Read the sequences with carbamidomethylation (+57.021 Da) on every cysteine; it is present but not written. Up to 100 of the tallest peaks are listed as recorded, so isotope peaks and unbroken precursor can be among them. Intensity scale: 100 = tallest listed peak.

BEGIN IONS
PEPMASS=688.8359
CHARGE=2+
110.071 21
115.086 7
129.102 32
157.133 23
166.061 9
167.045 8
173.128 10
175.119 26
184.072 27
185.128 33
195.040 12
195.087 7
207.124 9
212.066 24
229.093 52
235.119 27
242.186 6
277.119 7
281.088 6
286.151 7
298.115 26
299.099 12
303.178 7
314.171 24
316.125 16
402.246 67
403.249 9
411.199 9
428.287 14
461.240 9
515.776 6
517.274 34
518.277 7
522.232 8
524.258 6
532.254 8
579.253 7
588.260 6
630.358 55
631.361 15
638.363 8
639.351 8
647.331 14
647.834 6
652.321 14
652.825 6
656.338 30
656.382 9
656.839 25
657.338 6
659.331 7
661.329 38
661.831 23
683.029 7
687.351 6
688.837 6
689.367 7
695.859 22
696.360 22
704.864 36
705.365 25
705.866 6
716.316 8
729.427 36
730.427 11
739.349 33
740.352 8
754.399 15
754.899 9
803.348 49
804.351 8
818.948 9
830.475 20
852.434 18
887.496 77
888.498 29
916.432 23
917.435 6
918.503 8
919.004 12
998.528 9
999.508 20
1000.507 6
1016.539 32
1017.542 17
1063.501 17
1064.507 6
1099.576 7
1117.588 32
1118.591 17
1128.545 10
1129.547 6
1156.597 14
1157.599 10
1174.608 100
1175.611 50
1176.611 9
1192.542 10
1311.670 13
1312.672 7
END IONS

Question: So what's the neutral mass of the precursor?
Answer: 1375.657 Da. Working: subtract the proton mass 1.00728 from the m/z, then multiply by 2.

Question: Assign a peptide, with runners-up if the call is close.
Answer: ALEFISQEM[Oxidation]HR
Conf.: 99%

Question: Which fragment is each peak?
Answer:
* 110.071 = imm(H)
* 157.133 = a2+
* 175.119 = y1+
* 185.128 = b2+
* 314.171 = b3+
* 461.240 = b4+
* 524.258 = y4-CH4SO+
* 532.254 = y8++
* 588.260 = y4+
* 652.321 = y5-CH4SO+
* 656.839 = prec-CH4SO++
* 657.338 = prec-CH4SO++ isotope
* 688.837 = prec++
* 716.316 = y5+
* 739.349 = y6-CH4SO+
* 740.352 = y6-CH4SO+ isotope
* 803.348 = y6+
* 804.351 = y6+ isotope
* 852.434 = y7-CH4SO+
* 916.432 = y7+
* 917.435 = y7+ isotope
* 999.508 = y8-CH4SO+
* 1000.507 = y8-CH4SO+ isotope
* 1063.501 = y8+
* 1064.507 = y8+ isotope
* 1128.545 = y9-CH4SO+
* 1129.547 = y9-CH4SO+ isotope
* 1192.542 = y9+

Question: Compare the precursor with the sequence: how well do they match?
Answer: Expected m/z 688.8350; deviation +1.3 ppm.

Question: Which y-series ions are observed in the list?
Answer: y1, y4, y5, y6, y7, y8 and y9.

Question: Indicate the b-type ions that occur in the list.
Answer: b2, b3 and b4.

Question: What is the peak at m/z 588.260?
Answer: m/z 588.260 = y4+; the last 4 residues (EMHR), charge 1+.